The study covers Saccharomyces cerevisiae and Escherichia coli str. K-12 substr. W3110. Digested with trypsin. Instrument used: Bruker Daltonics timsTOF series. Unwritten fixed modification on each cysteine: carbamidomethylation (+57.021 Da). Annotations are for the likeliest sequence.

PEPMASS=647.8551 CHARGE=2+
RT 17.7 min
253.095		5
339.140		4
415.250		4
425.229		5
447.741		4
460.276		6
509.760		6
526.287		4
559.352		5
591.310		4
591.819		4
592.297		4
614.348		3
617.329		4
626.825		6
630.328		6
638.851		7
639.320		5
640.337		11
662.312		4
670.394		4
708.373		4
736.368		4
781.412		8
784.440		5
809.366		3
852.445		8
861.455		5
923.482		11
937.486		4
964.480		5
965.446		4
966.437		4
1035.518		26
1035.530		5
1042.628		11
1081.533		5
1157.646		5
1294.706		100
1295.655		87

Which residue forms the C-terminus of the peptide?
Lysine, written K.

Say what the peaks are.
y4+: 460.276
y5+ +V: 559.352
y9+: 1042.628
y10+ +D: 1157.646
b2+ +HD: 253.095
b6+: 736.368
b8+ +VE: 964.480
b9+ +A: 1035.518
b9-NH3++: 509.760
a3+: 339.140
a6+: 708.373
parent-H2O++: 638.851
parent+: 1294.706

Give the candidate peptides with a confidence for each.
HDNKLQVEAIK (99%)

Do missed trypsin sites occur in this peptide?
1 skipped, after K4.